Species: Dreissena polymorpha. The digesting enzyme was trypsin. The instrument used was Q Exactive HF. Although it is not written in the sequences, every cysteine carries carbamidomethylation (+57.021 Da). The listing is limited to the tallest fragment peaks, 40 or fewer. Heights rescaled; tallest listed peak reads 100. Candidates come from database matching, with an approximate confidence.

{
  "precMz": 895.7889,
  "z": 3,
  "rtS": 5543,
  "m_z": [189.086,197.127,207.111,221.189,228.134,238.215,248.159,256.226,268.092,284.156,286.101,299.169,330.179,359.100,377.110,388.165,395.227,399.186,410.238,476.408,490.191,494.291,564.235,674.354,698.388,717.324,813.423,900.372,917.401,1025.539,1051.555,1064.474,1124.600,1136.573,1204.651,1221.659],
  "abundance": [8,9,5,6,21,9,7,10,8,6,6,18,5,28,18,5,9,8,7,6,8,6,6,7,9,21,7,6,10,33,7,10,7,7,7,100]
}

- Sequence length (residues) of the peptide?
  Its length is 25 residues.

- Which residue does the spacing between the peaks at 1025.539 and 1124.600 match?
  The difference is 99.061, which corresponds to valine (V), residue mass 99.068.

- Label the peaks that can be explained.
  {"a_2": 189.09, "internal VP": 197.13, "internal IN": 228.13, "y_2": 248.16, "internal NIA": 299.17, "b_3-H2O": 359.10, "b_3": 377.11, "internal CIN": 388.17, "y_3": 395.23, "internal PVGGV": 410.24, "b_4": 490.19, "y_4": 494.29, "y_6": 698.39, "b_6": 717.32, "b_8-NH3": 900.37, "b_8": 917.40, "y_10": 1025.54, "b_9": 1064.47, "y_11": 1124.60, "y_12-NH3": 1204.65, "y_12": 1221.66}

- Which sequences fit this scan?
  #1 DTCINIAEFVTTVPVGGVNGFVFTK, probability 99%

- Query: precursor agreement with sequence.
  Compared with the calculated m/z (895.7913), the error amounts to -2.6 ppm.

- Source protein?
  Uncharacterized protein (DPMN_145644, A0A9D4J1D9), residues 533 to 557.

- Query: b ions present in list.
  b3, b4, b6, b8 and b9.